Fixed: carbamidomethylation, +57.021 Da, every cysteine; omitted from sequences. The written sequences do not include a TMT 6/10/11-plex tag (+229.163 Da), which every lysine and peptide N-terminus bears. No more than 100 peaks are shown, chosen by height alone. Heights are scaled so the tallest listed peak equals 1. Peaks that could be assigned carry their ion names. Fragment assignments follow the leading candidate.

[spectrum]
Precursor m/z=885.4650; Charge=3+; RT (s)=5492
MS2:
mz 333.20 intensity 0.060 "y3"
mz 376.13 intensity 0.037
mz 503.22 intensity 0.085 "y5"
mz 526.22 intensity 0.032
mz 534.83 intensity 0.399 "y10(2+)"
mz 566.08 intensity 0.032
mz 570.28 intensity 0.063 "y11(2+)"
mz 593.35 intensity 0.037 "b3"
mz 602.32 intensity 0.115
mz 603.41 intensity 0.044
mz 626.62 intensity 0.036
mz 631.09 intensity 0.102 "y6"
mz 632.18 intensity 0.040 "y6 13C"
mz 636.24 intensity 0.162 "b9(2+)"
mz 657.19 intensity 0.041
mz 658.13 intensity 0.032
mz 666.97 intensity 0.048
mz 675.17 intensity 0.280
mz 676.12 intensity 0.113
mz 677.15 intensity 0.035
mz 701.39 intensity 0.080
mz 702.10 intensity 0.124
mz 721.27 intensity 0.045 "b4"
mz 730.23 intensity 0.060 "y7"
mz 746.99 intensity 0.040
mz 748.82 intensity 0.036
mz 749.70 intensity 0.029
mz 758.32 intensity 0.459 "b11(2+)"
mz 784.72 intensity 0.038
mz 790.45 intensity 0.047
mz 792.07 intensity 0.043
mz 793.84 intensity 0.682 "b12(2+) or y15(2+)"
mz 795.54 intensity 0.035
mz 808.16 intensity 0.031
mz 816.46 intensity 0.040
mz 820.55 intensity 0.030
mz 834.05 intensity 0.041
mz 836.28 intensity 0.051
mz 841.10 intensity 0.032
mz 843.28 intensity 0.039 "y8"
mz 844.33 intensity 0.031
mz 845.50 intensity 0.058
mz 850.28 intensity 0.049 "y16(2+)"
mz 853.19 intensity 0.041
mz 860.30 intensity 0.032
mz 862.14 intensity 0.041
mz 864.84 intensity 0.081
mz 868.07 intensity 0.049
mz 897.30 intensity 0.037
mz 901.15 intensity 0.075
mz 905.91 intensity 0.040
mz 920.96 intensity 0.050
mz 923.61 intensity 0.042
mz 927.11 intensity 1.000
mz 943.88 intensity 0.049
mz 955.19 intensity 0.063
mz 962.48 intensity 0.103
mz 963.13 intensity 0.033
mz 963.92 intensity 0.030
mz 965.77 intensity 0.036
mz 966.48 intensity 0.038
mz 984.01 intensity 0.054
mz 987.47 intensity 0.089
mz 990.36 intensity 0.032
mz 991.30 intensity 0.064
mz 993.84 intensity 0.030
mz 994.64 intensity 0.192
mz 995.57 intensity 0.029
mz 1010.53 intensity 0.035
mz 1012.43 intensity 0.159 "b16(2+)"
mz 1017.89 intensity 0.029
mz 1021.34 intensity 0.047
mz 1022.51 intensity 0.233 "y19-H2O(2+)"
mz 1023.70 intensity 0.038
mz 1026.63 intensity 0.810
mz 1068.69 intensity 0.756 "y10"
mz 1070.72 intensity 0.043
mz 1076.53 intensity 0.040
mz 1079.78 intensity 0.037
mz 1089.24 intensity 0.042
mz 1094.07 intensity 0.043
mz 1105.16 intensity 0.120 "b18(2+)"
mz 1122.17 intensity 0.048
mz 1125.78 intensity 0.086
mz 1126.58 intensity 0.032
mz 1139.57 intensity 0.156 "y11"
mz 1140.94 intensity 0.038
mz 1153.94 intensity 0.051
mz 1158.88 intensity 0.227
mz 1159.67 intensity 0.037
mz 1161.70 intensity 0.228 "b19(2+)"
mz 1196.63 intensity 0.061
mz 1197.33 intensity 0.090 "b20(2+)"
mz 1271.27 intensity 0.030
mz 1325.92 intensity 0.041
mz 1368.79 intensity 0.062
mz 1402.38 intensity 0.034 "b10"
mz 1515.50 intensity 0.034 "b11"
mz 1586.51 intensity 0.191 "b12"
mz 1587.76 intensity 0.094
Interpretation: VYTQAYNSDMLAPQLVQGLASR
How sure: near certain
Runners-up: -
Molecular formula: C114[13C]4H189N30[15N]O36S
Intensity explained: 42%
Cleavages seen: 14 of 21
Neutral mass: 2653.373 Da
Order not fixed by the main ion series: V1-T3, A5-Y6, N7-D9, P13-Q14, S21-R22

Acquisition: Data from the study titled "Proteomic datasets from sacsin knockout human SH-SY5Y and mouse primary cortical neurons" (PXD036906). Sample organism: Mus musculus. Digestion of the proteins employed trypsin. Fragmentation: CID. The fragment scans are low resolution (about ±0.5 m/z).